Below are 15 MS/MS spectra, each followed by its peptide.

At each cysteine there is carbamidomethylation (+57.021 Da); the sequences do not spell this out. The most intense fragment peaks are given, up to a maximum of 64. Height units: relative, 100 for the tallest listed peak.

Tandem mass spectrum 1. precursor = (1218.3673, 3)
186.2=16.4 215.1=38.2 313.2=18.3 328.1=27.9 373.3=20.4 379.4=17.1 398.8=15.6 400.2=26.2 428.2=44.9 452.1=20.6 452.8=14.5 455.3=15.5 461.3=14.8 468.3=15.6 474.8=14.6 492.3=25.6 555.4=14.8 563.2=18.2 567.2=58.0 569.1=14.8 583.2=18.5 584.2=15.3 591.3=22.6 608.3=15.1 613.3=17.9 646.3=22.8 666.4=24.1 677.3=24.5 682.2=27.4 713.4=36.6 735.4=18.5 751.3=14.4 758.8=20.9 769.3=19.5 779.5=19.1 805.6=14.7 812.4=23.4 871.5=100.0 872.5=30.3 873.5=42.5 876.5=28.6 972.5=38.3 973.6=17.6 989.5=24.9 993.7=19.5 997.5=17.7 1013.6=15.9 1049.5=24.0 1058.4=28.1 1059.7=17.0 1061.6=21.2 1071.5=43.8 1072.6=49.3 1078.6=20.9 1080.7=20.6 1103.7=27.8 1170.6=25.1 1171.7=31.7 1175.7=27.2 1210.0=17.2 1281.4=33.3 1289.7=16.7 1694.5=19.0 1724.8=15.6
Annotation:
373.3 → y(3)
646.3 → y(6)
871.5 → y(8)
972.5 → y(9)
1071.5 → y(10)
1170.6 → y(11)
215.1 → b(2)
328.1 → b(3)
1175.7 → b(11)
1072.6 → b(21)++
591.3 → b(6)-H2O
468.3 → a(5)
872.5 → y(8) iso1
973.6 → y(9) iso1
Possible sequences: {"TLLAPLPIVQEVIINAAQGNSLNLVVTPQSDALIK": "90%"}
PTMs: none; From protein: Daunorubicin resistance ABC transporter ATPase subunit (Tery_4160, Q10X58); Position in protein: 249-283

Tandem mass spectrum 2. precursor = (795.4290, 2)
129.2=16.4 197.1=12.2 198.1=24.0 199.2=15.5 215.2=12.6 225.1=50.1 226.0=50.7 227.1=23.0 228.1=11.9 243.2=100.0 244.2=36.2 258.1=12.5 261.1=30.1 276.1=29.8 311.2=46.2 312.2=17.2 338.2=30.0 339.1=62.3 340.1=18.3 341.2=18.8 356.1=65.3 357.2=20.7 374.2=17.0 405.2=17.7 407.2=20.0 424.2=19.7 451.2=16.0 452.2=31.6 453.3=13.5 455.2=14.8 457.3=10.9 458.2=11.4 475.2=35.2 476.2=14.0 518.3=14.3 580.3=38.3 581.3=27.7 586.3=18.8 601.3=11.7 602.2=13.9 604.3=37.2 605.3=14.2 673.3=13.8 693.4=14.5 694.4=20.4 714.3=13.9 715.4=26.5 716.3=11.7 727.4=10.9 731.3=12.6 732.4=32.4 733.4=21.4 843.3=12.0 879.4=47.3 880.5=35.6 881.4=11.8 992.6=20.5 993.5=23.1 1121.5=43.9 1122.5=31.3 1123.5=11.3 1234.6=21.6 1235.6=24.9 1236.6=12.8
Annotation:
261.1 → y(2)
374.2 → y(3)
475.2 → y(4)
604.3 → y(5)
732.4 → y(6)
879.4 → y(7)
992.6 → y(8)
1121.5 → y(9)
1234.6 → y(10)
731.3 → y(12)++
356.1 → b(3)
457.3 → y(4)-H2O
458.2 → y(4)-NH3
586.3 → y(5)-H2O
714.3 → y(6)-H2O
225.1 → b(2)-H2O
226.0 → b(2)-NH3
338.2 → b(3)-H2O
339.1 → b(3)-NH3
451.2 → b(4)-H2O
452.2 → b(4)-NH3
580.3 → b(5)-H2O
693.4 → b(6)-H2O
694.4 → b(6)-NH3
215.2 → a(2)
243.2 → b(2) or y(2)-H2O
476.2 → y(4) iso1
605.3 → y(5) iso1
1122.5 → y(9) iso1
Possible sequences: {"QNIIEIFQETLNK": "99%"}
PTMs: none; From protein: Gas vesicle synthesis GvpLGvpF (Tery_2339, Q112L5); Position in protein: 186-198

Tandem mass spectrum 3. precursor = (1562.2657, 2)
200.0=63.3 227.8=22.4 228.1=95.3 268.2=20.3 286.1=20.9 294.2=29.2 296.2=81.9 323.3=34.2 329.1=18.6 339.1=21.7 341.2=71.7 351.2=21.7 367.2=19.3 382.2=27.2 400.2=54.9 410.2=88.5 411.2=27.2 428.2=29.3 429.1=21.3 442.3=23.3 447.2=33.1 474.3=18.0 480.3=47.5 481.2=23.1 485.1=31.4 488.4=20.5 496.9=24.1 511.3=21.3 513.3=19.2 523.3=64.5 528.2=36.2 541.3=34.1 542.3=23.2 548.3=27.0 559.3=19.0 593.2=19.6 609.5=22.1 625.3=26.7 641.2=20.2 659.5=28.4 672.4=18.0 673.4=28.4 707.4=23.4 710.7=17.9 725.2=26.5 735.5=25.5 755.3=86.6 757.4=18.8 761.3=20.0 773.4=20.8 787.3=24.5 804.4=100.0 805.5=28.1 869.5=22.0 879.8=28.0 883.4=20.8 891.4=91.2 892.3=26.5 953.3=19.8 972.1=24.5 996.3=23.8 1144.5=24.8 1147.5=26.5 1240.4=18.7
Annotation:
294.2 → y(2)
480.3 → y(4)
593.2 → y(5)
707.4 → y(6)
804.4 → y(7)
891.4 → y(8)
228.1 → b(2)
341.2 → b(3)
428.2 → b(4)
541.3 → b(5)
672.4 → b(6)
787.3 → b(7)
323.3 → b(3)-H2O
410.2 → b(4)-H2O
523.3 → b(5)-H2O
869.5 → b(8)-NH3
200.0 → a(2)
400.2 → a(4)
513.3 → a(5)
805.5 → y(7) iso1
892.3 → y(8) iso1
Possible sequences: {"NILSLMDVPSTVLADNAESFDSPNLGEFK": "90%"}
PTMs: none; From protein: Nitrogenase molybdenum-iron protein beta chain (nifK, O84930); Position in protein: 238-266

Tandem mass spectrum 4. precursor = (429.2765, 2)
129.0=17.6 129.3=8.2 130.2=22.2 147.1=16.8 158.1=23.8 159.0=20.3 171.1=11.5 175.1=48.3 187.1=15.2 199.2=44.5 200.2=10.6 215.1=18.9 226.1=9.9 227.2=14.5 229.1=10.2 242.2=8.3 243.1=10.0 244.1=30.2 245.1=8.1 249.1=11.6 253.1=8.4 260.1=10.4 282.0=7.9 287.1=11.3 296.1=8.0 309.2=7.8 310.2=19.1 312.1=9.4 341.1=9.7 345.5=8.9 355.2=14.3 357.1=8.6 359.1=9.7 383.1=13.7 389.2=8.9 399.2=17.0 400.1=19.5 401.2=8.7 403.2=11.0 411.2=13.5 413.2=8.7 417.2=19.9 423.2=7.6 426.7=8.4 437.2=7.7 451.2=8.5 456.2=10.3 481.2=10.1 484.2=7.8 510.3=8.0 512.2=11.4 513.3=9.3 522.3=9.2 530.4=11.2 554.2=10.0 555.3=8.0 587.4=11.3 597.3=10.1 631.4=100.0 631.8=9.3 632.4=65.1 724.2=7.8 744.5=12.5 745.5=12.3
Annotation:
175.1 → y(1)
417.2 → y(3)
530.4 → y(4)
631.4 → y(5)
744.5 → y(6)
227.2 → b(2)
158.1 → y(1)-NH3
287.1 → y(2)-NH3
399.2 → y(3)-H2O
310.2 → b(3)-H2O
423.2 → b(4)-H2O
199.2 → a(2)
Possible sequences: {"IITILER": "99%"}
PTMs: none; From protein: Small GTP-binding protein (Tery_3839, Q10XZ3); Position in protein: 291-297

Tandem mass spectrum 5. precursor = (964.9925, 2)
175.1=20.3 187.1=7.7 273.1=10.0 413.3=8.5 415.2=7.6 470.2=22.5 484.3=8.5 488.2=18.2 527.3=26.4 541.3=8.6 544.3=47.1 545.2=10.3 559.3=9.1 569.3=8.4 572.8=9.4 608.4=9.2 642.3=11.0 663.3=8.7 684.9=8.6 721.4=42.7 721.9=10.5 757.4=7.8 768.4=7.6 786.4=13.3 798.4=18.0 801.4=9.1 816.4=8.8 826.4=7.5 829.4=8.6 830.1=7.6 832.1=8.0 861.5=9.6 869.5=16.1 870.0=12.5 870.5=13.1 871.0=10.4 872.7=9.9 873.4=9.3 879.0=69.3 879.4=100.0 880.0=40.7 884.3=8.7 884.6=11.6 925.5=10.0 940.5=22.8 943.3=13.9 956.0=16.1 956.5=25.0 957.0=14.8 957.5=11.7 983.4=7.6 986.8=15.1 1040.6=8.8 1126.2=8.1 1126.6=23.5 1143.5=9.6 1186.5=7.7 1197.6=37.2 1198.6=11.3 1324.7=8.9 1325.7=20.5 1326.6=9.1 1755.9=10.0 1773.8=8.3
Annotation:
175.1 → y(1)
544.3 → y(4)
957.5 → y(9)
1143.5 → y(11)
721.4 → y(14)++
829.4 → y(16)++
879.4 → y(17)++
488.2 → b(5)
786.4 → b(8)
873.4 → b(9)
413.3 → y(3)-NH3
527.3 → y(4)-NH3
642.3 → y(5)-NH3
798.4 → y(7)-NH3
940.5 → y(9)-NH3
1126.6 → y(11)-NH3
1197.6 → y(12)-NH3
1324.7 → y(13)-H2O
1325.7 → y(13)-NH3
569.3 → b(6)-H2O
768.4 → b(8)-H2O
559.3 → a(6)
470.2 → b(5)-H2O or y(9)-H2O++
956.0 → prec-H2O++
545.2 → y(4) iso1
1198.6 → y(12)-NH3 iso1
1326.6 → y(13)-NH3 iso1
Possible sequences: {"GDVSEVQASVAAGVDNVRR": "90%"}
PTMs: none; From protein: Carboxysome shell protein CcmK (ccmK, Q10XY1); Position in protein: 48-66

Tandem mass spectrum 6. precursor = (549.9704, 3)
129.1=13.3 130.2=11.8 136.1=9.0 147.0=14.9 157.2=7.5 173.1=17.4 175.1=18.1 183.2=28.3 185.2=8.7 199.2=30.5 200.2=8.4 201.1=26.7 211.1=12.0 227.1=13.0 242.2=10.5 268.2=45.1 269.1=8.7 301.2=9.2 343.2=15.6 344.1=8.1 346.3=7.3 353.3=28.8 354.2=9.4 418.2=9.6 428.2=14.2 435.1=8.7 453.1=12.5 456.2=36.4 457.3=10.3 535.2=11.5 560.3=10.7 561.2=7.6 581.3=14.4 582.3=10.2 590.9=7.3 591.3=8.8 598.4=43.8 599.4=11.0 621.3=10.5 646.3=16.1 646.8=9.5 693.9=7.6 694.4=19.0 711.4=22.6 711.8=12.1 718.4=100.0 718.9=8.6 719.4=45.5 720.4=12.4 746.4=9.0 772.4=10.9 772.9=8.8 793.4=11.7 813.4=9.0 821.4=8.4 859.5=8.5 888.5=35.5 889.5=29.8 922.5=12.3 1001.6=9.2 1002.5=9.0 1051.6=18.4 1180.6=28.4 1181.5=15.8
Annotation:
175.1 → y(1)
453.1 → y(3)
581.3 → y(4)
694.4 → y(5)
793.4 → y(6)
922.5 → y(7)
1051.6 → y(8)
1180.6 → y(9)
591.3 → y(9)++
711.4 → y(11)++
428.2 → b(7)++
598.4 → b(10)++
157.2 → y(1)-H2O
199.2 → a(2)
227.1 → b(2) or y(3)++
136.1 → immonium Y
1181.5 → y(9) iso1
Possible sequences: {"IILQEEEVLKYDR": "99%"}
PTMs: none; From protein: Methyltransferase small domain-containing protein (Tery_4387, Q10WJ8); Position in protein: 9-21

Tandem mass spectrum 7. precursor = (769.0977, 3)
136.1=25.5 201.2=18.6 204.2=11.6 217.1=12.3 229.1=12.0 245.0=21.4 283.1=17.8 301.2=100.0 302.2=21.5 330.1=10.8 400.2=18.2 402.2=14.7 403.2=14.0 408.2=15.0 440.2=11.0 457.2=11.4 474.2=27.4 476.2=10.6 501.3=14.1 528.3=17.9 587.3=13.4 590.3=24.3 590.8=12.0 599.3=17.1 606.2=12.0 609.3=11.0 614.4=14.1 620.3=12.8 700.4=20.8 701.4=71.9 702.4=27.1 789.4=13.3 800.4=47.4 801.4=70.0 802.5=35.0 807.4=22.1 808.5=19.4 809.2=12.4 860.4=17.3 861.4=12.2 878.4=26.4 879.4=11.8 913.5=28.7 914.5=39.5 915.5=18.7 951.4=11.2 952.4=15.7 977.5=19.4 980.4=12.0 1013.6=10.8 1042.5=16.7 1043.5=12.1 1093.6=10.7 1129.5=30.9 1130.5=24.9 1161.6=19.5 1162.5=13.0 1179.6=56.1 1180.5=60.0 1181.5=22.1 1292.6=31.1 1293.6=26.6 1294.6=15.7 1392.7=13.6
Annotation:
204.2 → y(2)
301.2 → y(3)
400.2 → y(4)
528.3 → y(5)
599.3 → y(6)
700.4 → y(7)
801.4 → y(8)
914.5 → y(9)
1013.6 → y(10)
229.1 → b(2)
807.4 → b(7)
878.4 → b(8)
440.2 → b(8)++
977.5 → b(9)
1179.6 → b(11)
590.3 → b(11)++
1292.6 → b(12)
283.1 → y(3)-H2O
789.4 → b(7)-H2O
860.4 → b(8)-H2O
1161.6 → b(11)-H2O
1042.5 → b(20)-H2O++
802.5 → y(8) iso1
879.4 → b(8) iso1
915.5 → y(9) iso1
1162.5 → b(11)-H2O iso1
1293.6 → b(12) iso1
Possible sequences: {"EVLTQHVAVSDIVITTAQVPGK": "99%"}
PTMs: none; From protein: NAD(P) transhydrogenase subunit alpha part 1 (Tery_4705, Q10VQ6); Position in protein: 242-263

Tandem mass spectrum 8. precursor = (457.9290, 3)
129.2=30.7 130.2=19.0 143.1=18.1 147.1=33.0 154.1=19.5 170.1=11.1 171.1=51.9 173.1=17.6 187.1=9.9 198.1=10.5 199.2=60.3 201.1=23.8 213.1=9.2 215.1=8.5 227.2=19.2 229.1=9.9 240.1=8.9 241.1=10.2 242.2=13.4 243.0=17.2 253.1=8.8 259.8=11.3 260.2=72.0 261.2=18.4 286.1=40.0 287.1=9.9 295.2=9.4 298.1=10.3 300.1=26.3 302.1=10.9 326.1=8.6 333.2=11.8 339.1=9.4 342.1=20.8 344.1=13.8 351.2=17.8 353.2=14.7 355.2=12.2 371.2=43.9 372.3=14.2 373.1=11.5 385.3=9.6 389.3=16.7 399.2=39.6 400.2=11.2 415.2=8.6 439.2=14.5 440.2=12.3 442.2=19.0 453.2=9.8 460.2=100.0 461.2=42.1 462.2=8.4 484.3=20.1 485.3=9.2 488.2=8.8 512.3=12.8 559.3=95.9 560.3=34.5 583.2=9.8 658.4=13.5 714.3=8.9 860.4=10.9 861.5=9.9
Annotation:
147.1 → y(1)
260.2 → y(2)
389.3 → y(3)
460.2 → y(4)
559.3 → y(5)
658.4 → y(6)
860.4 → y(8)
227.2 → b(2)
342.1 → b(3)
399.2 → b(4)
512.3 → b(5)
300.1 → b(6)++
714.3 → b(7)
242.2 → y(2)-H2O
442.2 → y(4)-H2O
199.2 → a(2)
484.3 → a(5)
371.2 → y(3)-H2O or a(4)
400.2 → b(4) iso1
461.2 → y(4) iso1
560.3 → y(5) iso1
Possible sequences: {"LLDGISDVVAELK": "99%"}
PTMs: none; From protein: Fungal lipase-type domain-containing protein (Tery_3825, Q10Y05); Position in protein: 528-540

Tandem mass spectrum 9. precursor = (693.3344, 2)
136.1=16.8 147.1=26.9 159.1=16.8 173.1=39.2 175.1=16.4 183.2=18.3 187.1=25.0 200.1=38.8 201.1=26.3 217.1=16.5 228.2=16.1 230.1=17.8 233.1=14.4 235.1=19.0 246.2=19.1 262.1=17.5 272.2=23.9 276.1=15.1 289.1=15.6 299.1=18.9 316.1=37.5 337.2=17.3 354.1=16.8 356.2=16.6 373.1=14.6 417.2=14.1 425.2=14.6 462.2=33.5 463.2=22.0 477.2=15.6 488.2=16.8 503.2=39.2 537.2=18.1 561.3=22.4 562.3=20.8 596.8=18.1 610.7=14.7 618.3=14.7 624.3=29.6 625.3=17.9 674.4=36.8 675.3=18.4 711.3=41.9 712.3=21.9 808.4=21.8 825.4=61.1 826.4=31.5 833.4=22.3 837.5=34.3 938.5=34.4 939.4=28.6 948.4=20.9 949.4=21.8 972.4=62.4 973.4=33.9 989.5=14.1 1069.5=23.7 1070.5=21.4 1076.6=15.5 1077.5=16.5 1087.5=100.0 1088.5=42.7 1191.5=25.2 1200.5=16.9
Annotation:
147.1 → y(1)
246.2 → y(2)
462.2 → y(4)
561.3 → y(5)
674.4 → y(6)
837.5 → y(7)
938.5 → y(8)
1069.5 → y(9)
173.1 → b(2)
230.1 → b(3)
825.4 → b(8)
228.2 → y(2)-H2O
299.1 → b(4)-H2O
289.1 → a(4)
136.1 → immonium Y
675.3 → y(6) iso1
826.4 → b(8) iso1
Possible sequences: {"GDGSMTYLVSEVK": "99%"}
PTMs: none; From protein: Chromophore lyase CpcT/CpeT 1 (cpcT1, Q117G4); Position in protein: 150-162

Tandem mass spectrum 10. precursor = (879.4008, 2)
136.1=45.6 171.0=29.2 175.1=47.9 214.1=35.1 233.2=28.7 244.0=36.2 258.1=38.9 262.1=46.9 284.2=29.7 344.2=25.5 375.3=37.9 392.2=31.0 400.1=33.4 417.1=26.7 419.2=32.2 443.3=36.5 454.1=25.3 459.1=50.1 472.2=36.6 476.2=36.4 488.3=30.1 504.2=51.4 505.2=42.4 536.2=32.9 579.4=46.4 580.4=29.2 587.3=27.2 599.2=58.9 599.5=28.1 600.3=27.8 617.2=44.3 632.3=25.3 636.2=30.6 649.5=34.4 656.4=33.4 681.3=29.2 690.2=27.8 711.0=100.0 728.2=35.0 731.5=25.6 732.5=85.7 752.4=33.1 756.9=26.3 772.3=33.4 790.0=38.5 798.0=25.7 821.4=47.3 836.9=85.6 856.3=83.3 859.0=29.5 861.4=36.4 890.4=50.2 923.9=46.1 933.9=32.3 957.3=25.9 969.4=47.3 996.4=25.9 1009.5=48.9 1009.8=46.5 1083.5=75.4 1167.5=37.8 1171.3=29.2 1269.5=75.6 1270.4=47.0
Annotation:
175.1 → y(1)
599.2 → y(4)
728.2 → y(5)
856.3 → y(6)
969.4 → y(7)
1083.5 → y(8)
1269.5 → y(10)
214.1 → b(2)
344.2 → b(3)-NH3
472.2 → b(4)-NH3
587.3 → b(5)-NH3
136.1 → immonium Y
1270.4 → y(10) iso1
Possible sequences: {"VNFQDANLQETYCR": "99%"}
PTMs: only the fixed ones; From protein: Pentapeptide repeat (Tery_2980, Q110D8); Position in protein: 214-227

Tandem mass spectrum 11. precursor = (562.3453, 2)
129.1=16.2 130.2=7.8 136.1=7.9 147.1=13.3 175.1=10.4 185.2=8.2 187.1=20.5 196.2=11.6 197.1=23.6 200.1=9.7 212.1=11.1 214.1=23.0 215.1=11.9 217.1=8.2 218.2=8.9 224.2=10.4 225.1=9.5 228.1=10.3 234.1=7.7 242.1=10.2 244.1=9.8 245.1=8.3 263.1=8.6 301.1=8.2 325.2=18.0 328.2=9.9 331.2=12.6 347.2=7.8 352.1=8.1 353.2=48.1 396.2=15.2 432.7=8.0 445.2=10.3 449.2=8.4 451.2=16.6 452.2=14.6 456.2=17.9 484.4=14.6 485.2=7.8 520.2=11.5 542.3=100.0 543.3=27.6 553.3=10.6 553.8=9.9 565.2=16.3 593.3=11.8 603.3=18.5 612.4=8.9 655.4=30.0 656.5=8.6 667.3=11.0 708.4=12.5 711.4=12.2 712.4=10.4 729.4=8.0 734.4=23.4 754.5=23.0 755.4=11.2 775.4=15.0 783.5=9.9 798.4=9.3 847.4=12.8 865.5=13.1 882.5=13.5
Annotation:
147.1 → y(1)
218.2 → y(2)
331.2 → y(3)
445.2 → y(4)
542.3 → y(5)
655.4 → y(6)
328.2 → y(6)++
754.5 → y(7)
882.5 → y(8)
242.1 → b(2)
129.1 → y(1)-H2O
200.1 → y(2)-H2O
865.5 → y(8)-NH3
224.2 → b(2)-H2O
352.1 → b(3)-H2O
353.2 → b(3)-NH3
451.2 → b(4)-H2O
775.4 → b(7)-H2O
214.1 → a(2)
553.3 → prec-H2O++
543.3 → y(5) iso1
656.5 → y(6) iso1
755.4 → y(7) iso1
Possible sequences: {"QLQVIPNLAK": "99%"}
PTMs: none; From protein: GUN4-like (Tery_3036, Q10ZY7); Position in protein: 31-40

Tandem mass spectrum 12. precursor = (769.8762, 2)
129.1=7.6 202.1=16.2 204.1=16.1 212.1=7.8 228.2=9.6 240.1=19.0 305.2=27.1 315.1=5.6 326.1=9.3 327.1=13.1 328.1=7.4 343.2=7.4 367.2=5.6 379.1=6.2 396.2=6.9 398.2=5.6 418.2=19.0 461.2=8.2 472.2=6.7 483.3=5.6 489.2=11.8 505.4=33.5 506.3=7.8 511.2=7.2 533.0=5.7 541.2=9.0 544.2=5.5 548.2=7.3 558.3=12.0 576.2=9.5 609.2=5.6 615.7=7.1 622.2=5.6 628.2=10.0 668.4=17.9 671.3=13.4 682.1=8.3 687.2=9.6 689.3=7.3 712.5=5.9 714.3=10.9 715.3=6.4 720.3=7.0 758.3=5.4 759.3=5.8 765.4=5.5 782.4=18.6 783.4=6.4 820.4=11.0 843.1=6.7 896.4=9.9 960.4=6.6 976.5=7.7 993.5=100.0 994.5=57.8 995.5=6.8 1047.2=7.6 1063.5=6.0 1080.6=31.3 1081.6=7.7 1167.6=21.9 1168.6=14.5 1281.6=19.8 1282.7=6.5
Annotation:
204.1 → y(2)
305.2 → y(3)
418.2 → y(4)
505.4 → y(5)
668.4 → y(6)
782.4 → y(7)
896.4 → y(8)
993.5 → y(9)
1080.6 → y(10)
1167.6 → y(11)
1281.6 → y(12)
129.1 → y(1)-H2O
765.4 → y(7)-NH3
976.5 → y(9)-NH3
1063.5 → y(10)-NH3
240.1 → b(3)-H2O
506.3 → y(5) iso1
783.4 → y(7) iso1
994.5 → y(9) iso1
1081.6 → y(10) iso1
1168.6 → y(11) iso1
1282.7 → y(12) iso1
Possible sequences: {"GSINSSPNNYSITGK": "99%"}
PTMs: none; From protein: 6,7-dimethyl-8-ribityllumazine synthase (ribH, Q115U3); Position in protein: 159-173

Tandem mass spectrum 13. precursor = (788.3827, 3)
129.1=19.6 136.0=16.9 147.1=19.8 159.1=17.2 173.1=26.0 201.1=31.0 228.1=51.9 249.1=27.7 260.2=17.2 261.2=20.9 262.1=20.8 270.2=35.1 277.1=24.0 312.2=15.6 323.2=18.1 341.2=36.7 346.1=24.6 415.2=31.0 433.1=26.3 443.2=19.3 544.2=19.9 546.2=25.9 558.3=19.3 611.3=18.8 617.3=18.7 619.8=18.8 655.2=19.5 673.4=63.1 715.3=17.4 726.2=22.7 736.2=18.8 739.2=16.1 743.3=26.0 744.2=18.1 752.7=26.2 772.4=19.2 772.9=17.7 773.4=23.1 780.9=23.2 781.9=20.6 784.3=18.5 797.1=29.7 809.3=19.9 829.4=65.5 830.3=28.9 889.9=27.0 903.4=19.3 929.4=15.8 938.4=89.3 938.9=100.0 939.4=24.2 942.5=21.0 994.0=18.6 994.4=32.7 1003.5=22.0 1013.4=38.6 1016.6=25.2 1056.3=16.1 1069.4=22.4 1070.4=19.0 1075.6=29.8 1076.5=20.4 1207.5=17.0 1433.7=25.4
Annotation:
147.1 → y(1)
260.2 → y(2)
1075.6 → y(9)
1433.7 → y(12)
889.9 → y(15)++
938.9 → y(16)++
159.1 → b(2)
129.1 → y(1)-H2O
443.2 → y(4)-NH3
942.5 → y(8)-H2O
228.1 → b(3)-H2O
341.2 → b(4)-H2O
1013.4 → b(10)-H2O
1003.5 → y(17)++ or a(10)
1076.5 → y(9) iso1
Possible sequences: {"ASSLEPSEETEKDEELESILK": "90%"}
PTMs: none; From protein: Uncharacterized protein (Tery_3403, Q10Z20); Position in protein: 653-673

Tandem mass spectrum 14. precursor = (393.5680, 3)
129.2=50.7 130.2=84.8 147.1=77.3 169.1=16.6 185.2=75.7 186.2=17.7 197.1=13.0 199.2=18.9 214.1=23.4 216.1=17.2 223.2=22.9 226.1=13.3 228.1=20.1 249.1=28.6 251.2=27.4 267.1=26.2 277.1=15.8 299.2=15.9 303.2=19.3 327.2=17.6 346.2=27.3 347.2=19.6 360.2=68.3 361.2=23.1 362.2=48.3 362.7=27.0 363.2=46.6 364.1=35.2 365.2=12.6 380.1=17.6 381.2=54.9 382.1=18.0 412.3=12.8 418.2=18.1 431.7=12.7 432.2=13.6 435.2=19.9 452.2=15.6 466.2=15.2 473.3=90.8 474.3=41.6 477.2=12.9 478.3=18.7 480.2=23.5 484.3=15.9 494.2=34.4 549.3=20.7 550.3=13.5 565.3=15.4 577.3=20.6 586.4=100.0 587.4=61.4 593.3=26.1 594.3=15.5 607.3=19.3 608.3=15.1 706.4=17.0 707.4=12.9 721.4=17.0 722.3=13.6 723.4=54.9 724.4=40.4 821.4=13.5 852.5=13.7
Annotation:
147.1 → y(1)
303.2 → y(3)
360.2 → y(4)
473.3 → y(5)
586.4 → y(6)
723.4 → y(7)
362.2 → y(7)++
852.5 → y(8)
327.2 → b(3)
593.3 → b(5)
706.4 → b(6)
228.1 → y(2)-H2O
185.2 → a(2)
299.2 → a(3)
361.2 → y(4) iso1
Possible sequences: {"IVNEHLLGGVK": "99%"}
PTMs: none; From protein: Putative iron-sulfur cluster-binding protein (Tery_0844, Q117S0); Position in protein: 270-280

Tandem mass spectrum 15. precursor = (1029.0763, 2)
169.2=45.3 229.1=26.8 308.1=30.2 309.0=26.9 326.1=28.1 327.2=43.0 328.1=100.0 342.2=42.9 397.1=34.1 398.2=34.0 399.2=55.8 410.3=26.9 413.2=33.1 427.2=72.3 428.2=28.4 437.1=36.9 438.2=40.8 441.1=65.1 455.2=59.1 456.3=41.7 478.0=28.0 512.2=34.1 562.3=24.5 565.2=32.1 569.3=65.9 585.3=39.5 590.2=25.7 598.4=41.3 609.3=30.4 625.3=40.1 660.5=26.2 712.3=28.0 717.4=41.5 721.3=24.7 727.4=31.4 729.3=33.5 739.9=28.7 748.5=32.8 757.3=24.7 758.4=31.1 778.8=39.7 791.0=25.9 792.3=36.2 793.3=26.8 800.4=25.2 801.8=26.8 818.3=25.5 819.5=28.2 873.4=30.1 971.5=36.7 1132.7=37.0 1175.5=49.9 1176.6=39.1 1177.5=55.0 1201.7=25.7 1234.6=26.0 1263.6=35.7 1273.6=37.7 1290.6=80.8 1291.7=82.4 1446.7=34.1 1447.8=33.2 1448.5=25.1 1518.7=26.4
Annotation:
660.5 → y(6)
717.4 → y(7)
818.3 → y(8)
1132.7 → y(12)
1290.6 → y(14)
1446.7 → y(16)
328.1 → b(3)
441.1 → b(4)
800.4 → y(8)-H2O
1291.7 → y(14) iso1
1447.8 → y(16) iso1
Possible sequences: {"VDILVAGVGTGGTVTGVAETIK": "90%"}
PTMs: none; From protein: Cysteine synthase (Tery_1235, Q116I9); Position in protein: 174-195

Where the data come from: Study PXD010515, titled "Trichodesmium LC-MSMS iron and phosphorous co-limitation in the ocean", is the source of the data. Derived from Trichodesmium erythraeum IMS101. Conditions of this sample: strain: IMS101. Protease used: trypsin. The peptides were measured on Orbitrap Fusion. Fragment m/z values are accurate only to about 0.5.